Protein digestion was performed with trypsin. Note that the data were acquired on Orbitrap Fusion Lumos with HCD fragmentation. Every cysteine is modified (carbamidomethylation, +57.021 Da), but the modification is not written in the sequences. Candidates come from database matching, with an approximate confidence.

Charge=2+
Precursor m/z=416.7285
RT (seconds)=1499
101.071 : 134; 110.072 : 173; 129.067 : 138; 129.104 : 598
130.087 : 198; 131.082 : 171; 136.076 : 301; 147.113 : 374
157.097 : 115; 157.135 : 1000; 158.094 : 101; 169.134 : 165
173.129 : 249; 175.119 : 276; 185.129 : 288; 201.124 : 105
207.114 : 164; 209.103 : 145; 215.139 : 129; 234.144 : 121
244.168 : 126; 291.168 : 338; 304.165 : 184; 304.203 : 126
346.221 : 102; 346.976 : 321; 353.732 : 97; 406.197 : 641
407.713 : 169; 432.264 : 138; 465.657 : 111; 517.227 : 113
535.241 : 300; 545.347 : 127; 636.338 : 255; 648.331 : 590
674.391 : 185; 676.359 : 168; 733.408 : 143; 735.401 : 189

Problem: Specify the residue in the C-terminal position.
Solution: That is lysine (K).

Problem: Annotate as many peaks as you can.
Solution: y1-H2O 129.104; y1-NH3 130.087; y1 147.113; a2 157.135; b2 185.129; y2 234.144; y3 291.168; y4 406.197; p-H2O++ 407.713; y5-H2O 517.227; y5 535.241; y6 648.331

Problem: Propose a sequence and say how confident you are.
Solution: AILEN(deam)GSK, confident, 99%

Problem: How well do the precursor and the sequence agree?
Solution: The expected m/z is 416.7242, making the error +10.4 ppm.

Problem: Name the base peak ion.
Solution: m/z: 157.135 | Ion: a2 | Description: the first 2 residues (AI), charge 1+, minus CO

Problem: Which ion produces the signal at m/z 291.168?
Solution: m/z 291.168 is labelled y3, which refers to the last 3 residues (GSK), charge 1+.

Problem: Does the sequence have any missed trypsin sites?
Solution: It has none.